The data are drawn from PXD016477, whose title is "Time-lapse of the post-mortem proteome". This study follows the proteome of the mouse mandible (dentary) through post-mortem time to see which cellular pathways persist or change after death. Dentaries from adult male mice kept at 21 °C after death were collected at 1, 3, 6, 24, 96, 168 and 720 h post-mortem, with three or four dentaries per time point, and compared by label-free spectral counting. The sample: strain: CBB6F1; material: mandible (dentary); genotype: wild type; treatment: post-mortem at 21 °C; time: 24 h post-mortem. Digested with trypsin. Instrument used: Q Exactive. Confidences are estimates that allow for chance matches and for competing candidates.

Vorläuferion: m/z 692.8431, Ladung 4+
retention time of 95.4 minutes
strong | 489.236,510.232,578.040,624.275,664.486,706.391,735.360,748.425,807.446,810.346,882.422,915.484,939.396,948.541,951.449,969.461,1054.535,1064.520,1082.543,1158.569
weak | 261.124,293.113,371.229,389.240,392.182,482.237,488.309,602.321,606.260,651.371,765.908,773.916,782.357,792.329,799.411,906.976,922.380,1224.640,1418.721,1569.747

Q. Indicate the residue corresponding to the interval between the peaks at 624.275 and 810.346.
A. The gap is 186.071, which matches tryptophan (W), residue mass 186.079.

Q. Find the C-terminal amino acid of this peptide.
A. Lysine, K.

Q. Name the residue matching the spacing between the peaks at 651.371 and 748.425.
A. Spacing 97.054 -> proline (P), residue mass 97.053.

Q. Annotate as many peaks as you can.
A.
389.240 → y3 +ELK
488.309 → y4 +V
651.371 → y5 +Y
748.425 → y6 +P
948.541 → y8 +SI
1418.721 → y12
773.916 → y13(2+) +K
915.484 → y15(2+) +PW
510.232 → b5
624.275 → b6 +N
810.346 → b7 +W
939.396 → b8 +E
371.229 → y3-H2O
906.976 → y15-NH3(2+)
606.260 → b6-H2O
482.237 → a5
782.357 → a7
261.124 → PY internal
392.182 → YVE internal
489.236 → PYVE internal
602.321 → PYVEL internal
735.360 → PWKGHE internal

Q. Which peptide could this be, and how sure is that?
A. HSEGVNWEPWKGHEFSIPYVELK - secure, 99%

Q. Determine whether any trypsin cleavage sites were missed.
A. 1 missed: after K11.

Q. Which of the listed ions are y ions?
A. y3, y4, y5, y6, y8, y12, y13 and y15.